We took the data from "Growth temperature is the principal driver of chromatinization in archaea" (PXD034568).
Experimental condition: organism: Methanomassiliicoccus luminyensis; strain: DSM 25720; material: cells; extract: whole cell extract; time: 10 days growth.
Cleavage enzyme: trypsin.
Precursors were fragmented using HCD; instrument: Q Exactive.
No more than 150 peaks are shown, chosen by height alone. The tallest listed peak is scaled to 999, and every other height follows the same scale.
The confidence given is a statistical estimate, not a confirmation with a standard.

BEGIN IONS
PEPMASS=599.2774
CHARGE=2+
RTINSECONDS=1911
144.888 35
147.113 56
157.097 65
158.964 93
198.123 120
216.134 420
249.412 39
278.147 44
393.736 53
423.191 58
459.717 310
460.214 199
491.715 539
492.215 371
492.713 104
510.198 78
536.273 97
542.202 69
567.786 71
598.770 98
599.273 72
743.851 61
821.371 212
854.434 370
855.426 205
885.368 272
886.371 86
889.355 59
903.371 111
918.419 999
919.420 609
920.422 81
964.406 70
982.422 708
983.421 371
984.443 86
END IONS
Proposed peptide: SKPSM(+15.99)DLM(+15.99)EK
Match confidence: 99%
Mass error: -1.2 ppm
Intensity explained: 76%
Measured neutral mass: 1196.540 Da
Order not shown by the fragments: S1-K2, S4-D6, M8-E9
Identified fragments:
ion	m/z
y_1	147.113
b_2-H2O	198.123
b_2	216.134
y_3	423.191
y_8-CH4SO 2+	459.717
y_8 2+	491.715
y_8 2+ isotope	492.215
y_8 2+ 2nd isotope	492.713
y_4	536.273
prec 2+	599.273
y_7-CH4SO	821.371
y_7	885.368
y_7 isotope	886.371
y_8-CH4SO	918.419
y_8-CH4SO isotope	919.420
y_8-CH4SO 2nd isotope	920.422
y_8-H2O	964.406
y_8	982.422
y_8 isotope	983.421